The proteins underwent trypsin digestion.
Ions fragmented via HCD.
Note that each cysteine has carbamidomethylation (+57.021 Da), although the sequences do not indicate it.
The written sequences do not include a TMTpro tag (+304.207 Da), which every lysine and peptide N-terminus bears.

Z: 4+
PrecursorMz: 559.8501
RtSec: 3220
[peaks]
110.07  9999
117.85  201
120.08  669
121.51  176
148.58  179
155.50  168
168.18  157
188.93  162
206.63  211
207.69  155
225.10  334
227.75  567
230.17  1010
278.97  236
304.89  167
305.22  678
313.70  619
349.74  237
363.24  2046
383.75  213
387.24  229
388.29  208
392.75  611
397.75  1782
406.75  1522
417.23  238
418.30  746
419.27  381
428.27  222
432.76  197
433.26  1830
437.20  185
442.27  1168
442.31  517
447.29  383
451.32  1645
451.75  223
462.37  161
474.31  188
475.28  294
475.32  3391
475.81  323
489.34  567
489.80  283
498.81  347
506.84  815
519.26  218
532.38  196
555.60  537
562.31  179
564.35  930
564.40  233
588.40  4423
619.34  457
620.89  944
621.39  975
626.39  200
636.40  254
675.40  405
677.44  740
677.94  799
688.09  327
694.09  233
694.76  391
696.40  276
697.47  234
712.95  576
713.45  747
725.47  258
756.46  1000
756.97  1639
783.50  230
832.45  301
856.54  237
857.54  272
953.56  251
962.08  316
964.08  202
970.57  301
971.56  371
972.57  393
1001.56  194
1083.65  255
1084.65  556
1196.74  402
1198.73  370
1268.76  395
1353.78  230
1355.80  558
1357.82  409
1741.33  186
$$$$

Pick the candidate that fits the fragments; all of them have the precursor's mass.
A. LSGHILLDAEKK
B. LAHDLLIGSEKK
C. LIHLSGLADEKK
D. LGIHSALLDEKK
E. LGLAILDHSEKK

D fits best. b and y ions matched: 8 for A, 8 for B, 7 for C, 17 for D and 7 for E.

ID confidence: confident, 99%
Peaks accounted for: imm. H (110.07) | b3+ (588.40) | b2+ (475.32) | b4++ (363.24) | b6-H2O++ (433.26) | b5-H2O++ (397.75) | y1+ (451.32) | y8++ isotope (756.97) | b5++ (406.75) | b6++ (442.27) | y8++ (756.46) | y5++ isotope (621.39) | y5++ (620.89) | y4++ (564.35) | y3++ (506.84) | y6++ isotope (677.94) | y7++ isotope (713.45) | b1+ (418.30) | y6++ (677.44) | cleaved tag (305.22) | y7++ (712.95) | precursor-NH3++++ (555.60) | y2++ (442.31) | b7++ (498.81) | internal-HS (225.10) | b7-H2O++ (489.80) | b4+ (725.47) | a4+ (697.47) | b10+ (1353.78)